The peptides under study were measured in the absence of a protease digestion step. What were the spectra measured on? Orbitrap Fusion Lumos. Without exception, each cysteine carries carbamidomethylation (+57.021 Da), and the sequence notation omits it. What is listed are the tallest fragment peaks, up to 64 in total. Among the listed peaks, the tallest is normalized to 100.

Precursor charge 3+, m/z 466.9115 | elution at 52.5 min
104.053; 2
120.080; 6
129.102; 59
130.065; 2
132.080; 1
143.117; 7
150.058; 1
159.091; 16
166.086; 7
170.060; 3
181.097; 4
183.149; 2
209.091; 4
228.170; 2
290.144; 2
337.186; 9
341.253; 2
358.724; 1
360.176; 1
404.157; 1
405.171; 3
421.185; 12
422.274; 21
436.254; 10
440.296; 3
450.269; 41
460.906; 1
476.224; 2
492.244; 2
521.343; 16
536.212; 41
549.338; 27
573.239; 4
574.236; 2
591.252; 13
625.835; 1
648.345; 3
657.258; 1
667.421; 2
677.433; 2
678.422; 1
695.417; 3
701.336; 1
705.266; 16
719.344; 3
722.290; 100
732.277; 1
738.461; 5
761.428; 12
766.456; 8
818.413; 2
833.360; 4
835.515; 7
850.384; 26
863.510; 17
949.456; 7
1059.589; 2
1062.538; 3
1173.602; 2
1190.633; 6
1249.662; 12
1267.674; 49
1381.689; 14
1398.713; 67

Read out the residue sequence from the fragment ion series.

Neutral mass 1397.713 Da (precursor m/z 466.9115, 3+).

y series, read from the C-terminus, beginning at water plus a proton (19.018):
y1 150.058: +131.040 = M
y3 421.185: +271.127 = tentatively D + R, order unknown
y4 536.212: +115.027 = D
y5 722.290: +186.078 = W
y6 850.384: +128.094 = K
y7 949.456: +99.072 = V
y8 1062.538: +113.082 = L/I
y9 1190.633: +128.095 = K
From the last y ion to the intact peptide (MH+): 208.09 = tentatively A + H, order unknown

Reading the b ions from the N-terminus, with a proton (1.007) as the start:
b2 209.091: +208.084 = tentatively A + H, order unknown
b3 337.186: +128.095 = K
b4 450.269: +113.083 = L/I
b5 549.338: +99.069 = V
b6 677.433: +128.095 = K
b7 863.510: +186.077 = W
b? 1249.662: +386.152 = an unread stretch
From the last b ion up to MH+ less water: 131.05 = M

These steps get as far as <gap 208.084>KLVKWD<gap 271.127>M, leaving the gaps open. L is written for L/I.

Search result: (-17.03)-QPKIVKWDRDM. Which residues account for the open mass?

(-17.03)-QP accounts for the 208.084 gap (calc. 208.085).
RD accounts for the 271.127 gap (calc. 271.128).
Calculated mass 1397.713 Da; observed 1397.713 Da.

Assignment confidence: high
Interpreted peaks:
104.053  Imm-M
150.058  y1
159.091  Imm-W
181.097  a2
209.091  b2
228.170  int(VK)
337.186  b3
341.253  int(KIV)
404.157  y3-NH3
421.185  y3
422.274  a4
450.269  b4
460.906  p-H2O+++
521.343  a5
536.212  y4
549.338  b5
573.239  int(WDRD)
677.433  b6
705.266  y5-NH3
722.290  y5
833.360  y6-NH3
835.515  a7
850.384  y6
863.510  b7
949.456  y7
1062.538  y8
1173.602  y9-NH3
1190.633  y9
1249.662  b10
1398.713  p